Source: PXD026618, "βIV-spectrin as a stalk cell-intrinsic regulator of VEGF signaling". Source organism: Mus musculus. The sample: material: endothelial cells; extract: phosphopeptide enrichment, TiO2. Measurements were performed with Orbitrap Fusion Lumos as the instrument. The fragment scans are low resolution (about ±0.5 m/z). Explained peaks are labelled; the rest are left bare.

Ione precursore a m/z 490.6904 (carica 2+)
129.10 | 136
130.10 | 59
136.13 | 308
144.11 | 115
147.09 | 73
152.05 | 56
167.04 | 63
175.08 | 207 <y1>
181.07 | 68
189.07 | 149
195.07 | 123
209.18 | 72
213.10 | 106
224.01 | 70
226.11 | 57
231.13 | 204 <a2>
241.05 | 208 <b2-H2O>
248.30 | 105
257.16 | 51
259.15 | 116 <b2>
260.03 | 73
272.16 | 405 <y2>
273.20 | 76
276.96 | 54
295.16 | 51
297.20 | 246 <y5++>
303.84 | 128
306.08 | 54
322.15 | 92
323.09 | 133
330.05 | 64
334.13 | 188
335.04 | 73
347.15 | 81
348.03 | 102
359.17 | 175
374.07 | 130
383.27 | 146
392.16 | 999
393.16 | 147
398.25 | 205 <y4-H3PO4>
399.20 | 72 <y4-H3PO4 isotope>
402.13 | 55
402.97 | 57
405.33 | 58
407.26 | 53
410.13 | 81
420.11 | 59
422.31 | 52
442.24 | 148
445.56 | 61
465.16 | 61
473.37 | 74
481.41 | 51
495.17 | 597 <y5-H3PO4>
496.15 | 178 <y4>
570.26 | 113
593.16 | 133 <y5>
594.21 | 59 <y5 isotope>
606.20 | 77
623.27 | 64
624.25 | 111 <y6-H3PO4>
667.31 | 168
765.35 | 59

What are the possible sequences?
EEEPGS(ph)PR
Match confidence: confident

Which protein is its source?
Tumor suppressor candidate gene 1 protein homolog (Tusc1, Q673H1), residues 141 to 148.